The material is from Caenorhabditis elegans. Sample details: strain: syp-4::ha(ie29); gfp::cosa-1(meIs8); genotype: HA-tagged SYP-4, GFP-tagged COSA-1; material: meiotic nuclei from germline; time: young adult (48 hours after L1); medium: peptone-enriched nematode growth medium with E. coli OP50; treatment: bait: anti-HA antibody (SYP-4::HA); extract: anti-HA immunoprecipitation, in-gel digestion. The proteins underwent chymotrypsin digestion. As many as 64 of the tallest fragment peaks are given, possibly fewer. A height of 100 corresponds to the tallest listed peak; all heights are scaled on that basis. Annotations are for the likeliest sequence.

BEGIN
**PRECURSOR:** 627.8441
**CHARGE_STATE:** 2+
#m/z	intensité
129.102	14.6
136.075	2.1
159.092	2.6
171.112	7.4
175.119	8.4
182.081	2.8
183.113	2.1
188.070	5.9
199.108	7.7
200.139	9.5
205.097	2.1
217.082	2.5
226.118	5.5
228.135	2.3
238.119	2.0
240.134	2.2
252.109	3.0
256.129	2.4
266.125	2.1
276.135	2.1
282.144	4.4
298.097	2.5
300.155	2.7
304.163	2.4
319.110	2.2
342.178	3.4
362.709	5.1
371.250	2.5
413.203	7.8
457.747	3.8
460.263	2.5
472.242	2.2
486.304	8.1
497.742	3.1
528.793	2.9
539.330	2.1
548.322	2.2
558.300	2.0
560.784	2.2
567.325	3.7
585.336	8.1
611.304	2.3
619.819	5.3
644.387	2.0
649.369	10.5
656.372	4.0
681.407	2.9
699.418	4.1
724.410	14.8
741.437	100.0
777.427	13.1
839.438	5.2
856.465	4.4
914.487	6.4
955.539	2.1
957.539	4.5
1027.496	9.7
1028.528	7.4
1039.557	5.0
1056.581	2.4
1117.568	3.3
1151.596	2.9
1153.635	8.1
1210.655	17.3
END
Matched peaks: {"171.112": "a2", "175.119": "y1", "199.108": "b2", "282.144": "b3-H2O", "300.155": "b3", "304.163": "y2", "362.709": "y6-NH3++", "413.203": "internal-PTVD", "460.263": "y3", "528.793": "y9++", "567.325": "internal-PALRE", "611.304": "b6", "644.387": "y5", "724.410": "y6-NH3", "741.437": "y6", "839.438": "y7-NH3", "856.465": "y7", "955.539": "y8", "1039.557": "y9-NH3", "1056.581": "y9", "1153.635": "y10"}
Top hit: TPTVDPALRER, secure, 99%
Calculated mass: 1253.6728 Da | Precursor mass error: +0.7 ppm | Bonds covered: 9 of 10 | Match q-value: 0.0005 | Peptide ends: one end was not made by the enzyme | Residues whose order the peaks leave open: A7-L8